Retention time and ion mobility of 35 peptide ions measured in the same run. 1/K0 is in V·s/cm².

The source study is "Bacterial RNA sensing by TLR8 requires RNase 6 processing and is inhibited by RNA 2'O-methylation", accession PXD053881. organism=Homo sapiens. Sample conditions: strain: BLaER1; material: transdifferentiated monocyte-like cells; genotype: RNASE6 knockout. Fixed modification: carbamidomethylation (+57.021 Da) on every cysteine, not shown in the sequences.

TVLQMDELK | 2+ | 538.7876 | 45.2 min | 0.872
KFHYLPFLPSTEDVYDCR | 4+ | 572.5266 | 71.8 min | 0.867
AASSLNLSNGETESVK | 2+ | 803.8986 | 29.2 min | 1.027
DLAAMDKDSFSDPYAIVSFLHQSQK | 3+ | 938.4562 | 85.7 min | 1.114
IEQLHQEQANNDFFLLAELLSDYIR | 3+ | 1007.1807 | 95.2 min | 1.041
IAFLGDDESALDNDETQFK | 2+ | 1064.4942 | 74.3 min | 1.182
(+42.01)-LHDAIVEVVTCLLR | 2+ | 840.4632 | 94.9 min | 1.096
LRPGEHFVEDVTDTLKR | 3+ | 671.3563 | 53.2 min | 0.930
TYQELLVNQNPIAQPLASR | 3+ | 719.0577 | 72.3 min | 0.895
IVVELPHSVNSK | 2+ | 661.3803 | 38.2 min | 0.969
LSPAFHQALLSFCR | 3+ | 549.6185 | 66.8 min | 0.767
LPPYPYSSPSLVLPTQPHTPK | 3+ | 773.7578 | 68.1 min | 1.024
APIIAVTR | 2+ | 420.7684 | 27.4 min | 0.777
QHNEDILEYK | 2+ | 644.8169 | 22.8 min | 0.939
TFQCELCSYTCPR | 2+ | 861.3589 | 50.7 min | 1.037
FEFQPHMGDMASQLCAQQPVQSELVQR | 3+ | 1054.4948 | 74.6 min | 1.034
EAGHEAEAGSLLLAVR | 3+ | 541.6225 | 52.6 min | 0.848
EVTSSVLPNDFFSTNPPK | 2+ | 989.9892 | 74.7 min | 1.144
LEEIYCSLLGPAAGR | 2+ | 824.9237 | 73.4 min | 1.052
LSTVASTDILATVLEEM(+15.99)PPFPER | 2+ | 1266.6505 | 90.8 min | 1.382
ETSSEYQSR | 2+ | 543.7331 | 3.2 min | 0.828
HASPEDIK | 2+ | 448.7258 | 5.9 min | 0.839
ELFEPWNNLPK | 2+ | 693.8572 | 76.3 min | 0.965
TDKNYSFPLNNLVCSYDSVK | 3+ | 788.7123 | 75.3 min | 0.900
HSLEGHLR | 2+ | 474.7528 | 16.7 min | 0.813
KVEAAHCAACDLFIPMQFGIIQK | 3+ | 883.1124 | 78.4 min | 0.985
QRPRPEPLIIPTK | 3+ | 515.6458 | 25.3 min | 0.814
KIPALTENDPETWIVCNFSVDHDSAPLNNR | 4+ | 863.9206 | 81.5 min | 1.002
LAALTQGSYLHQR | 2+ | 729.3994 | 32.2 min | 1.066
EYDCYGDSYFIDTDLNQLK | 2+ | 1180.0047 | 79.7 min | 1.255
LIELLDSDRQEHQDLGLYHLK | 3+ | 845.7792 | 66.0 min | 1.023
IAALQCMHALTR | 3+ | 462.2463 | 43.4 min | 0.809
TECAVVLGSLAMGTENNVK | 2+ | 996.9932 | 69.5 min | 1.152
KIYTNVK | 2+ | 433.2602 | 6.1 min | 0.785
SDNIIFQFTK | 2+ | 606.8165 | 69.7 min | 0.898